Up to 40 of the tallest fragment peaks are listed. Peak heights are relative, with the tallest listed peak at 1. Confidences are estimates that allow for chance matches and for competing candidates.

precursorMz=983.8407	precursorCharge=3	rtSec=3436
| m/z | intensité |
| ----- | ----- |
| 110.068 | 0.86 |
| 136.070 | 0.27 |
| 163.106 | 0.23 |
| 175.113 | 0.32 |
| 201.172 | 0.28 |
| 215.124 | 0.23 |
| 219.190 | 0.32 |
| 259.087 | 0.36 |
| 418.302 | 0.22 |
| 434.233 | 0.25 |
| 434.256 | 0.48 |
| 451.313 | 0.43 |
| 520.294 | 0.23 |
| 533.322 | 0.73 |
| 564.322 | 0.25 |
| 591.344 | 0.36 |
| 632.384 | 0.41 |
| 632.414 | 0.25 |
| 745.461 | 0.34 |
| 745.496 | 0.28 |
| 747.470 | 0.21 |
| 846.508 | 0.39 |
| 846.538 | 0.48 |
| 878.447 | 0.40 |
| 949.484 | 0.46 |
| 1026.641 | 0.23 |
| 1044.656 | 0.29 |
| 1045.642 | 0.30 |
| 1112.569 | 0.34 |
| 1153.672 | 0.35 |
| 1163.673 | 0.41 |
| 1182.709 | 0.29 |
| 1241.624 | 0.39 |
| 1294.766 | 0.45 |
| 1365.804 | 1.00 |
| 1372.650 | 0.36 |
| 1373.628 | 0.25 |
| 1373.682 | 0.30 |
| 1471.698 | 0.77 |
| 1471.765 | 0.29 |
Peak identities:
m/z 434.256: b1+
m/z 533.322: b2+
m/z 564.322: y4+
m/z 591.344: b8++
m/z 632.384: b3+
m/z 846.538: b5+
m/z 878.447: y8+
m/z 949.484: y9+
m/z 1163.673: b8-H2O+
m/z 1294.766: b9+
m/z 1365.804: b10+
m/z 1471.698: y13+
Proposed peptide: (itraq8)-EVVLTPTHLAIVMEYAAGGELFER
Confidence: 90%
Backbone bonds with an ion: 11 of 23; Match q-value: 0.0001; Observed mass: 2948.500 Da; Order not fixed by the main ion series: L4-T5, P6-H8, V12-Y15, A17-E20, L21-R24

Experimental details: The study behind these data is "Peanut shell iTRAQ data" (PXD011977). Derived from Arachis hypogaea. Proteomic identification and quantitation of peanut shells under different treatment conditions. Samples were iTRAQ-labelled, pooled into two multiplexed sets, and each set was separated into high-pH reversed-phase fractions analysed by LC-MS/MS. Recorded for this sample: run type: fraction series; material: shell; extract: high-pH reversed-phase peptide fraction; itraq channels: mixed treatment conditions. Digestion enzyme: trypsin. For these measurements the instrument was TripleTOF 5600.